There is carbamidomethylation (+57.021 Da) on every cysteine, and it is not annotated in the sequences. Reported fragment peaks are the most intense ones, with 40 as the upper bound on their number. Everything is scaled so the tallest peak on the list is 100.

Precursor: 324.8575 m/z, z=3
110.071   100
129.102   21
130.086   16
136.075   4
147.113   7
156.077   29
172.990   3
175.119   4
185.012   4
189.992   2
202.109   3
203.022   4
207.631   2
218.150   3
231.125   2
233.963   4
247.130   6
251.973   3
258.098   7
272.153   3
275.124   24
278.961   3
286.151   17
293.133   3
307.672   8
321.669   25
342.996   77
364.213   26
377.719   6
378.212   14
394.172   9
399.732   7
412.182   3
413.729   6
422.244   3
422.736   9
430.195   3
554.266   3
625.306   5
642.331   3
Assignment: RREEAIAK (confidence 0.99)
PTMs: none | Formula: C40H73N15O13 | Mass error: -0.6 ppm | Matched intensity: 25% | Cleavages seen: 4 of 7 | Neutral mass: 971.551 Da | Residues whose order the peaks leave open: R1-E4
Explained peaks:
129.10,y1-H2O
130.09,y1-NH3
147.11,y1
218.15,y2
286.15,b4++
321.67,b5++
378.21,b6++
413.73,b7++
554.27,b4-NH3
625.31,b5-NH3
642.33,b5

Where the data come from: Organism(s): Arabidopsis thaliana. Proteolytic enzyme: trypsin. Mass spectrometer Q Exactive HF-X, fragmentation HCD.